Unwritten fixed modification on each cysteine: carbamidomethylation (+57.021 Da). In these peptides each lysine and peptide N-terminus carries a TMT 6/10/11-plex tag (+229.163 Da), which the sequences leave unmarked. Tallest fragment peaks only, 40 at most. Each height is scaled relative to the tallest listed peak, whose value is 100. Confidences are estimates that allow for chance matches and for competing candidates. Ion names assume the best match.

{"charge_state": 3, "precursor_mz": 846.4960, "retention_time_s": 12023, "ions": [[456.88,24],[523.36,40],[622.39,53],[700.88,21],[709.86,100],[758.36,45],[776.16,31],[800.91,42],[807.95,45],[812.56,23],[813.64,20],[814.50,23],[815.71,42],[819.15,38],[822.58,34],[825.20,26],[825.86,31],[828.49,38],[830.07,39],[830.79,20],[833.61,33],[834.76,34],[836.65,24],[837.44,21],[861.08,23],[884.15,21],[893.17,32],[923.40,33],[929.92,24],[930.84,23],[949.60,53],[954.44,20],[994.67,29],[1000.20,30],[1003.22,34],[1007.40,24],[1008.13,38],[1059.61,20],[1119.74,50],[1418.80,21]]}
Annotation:
y2 523.36
y3 622.39
y5 822.58
y6 923.40
y8 1119.74
b4++ 456.88
b5 1059.61
b8 1418.80
b8++ 709.86
b9++ 758.36
b10++ 807.95
b14++ 1008.13
b8-H2O++ 700.88
b12-H2O++ 893.17
b13-H2O++ 949.60
Leading candidate: KPLDFETEPVTSIVFK - 99%
PTMs: only the fixed ones
Elemental formula: C111[13C]12H196N21[15N]3O32
Monoisotopic mass: 2536.4761 Da
Explained intensity: 46%
Bond coverage: 8 of 15
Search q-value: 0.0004
Measured neutral mass: 2536.466 Da

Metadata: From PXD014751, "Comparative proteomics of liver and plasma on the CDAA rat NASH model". The sample material stems from Rattus norvegicus. Conditions of this sample: strain: Han Wistar (RjHan:WI); time: 12 weeks on diet; diet: CDAA and CSAA animals mixed in one TMT plex. The peptides come from proteins digested with trypsin. Instrument and fragmentation method: Orbitrap Fusion Lumos, CID. MS2 resolution: low (0.5 m/z tolerance).